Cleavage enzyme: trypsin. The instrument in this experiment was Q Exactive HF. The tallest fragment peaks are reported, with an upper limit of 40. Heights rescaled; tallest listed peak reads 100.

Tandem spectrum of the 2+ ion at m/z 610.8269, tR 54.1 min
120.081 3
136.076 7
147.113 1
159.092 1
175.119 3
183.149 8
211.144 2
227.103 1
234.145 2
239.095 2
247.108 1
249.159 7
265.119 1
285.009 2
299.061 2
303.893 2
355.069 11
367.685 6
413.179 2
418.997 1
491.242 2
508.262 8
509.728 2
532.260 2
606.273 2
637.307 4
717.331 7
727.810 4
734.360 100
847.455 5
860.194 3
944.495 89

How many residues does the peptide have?
Its length is 9 residues.

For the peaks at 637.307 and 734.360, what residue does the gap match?
The separation is 97.053, consistent with proline (P) at residue mass 97.053.

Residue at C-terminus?
R, that is, arginine.

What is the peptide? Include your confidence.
{"YLPIPEWFR": "99%"}

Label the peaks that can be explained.
y1 at 175.119, y3 at 508.262, y4 at 637.307, y5 at 734.360, y5++ at 367.685, y7 at 944.495, y3-NH3 at 491.242, y5-NH3 at 717.331, a2 at 249.159, internal-LP-CO at 183.149, internal-LP at 211.144, internal-PE at 227.103, internal-PEW at 413.179, imm. F at 120.081, imm. Y at 136.076, imm. W at 159.092

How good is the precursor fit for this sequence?
A theoretical m/z of 610.8268 puts the error at +0.2 ppm.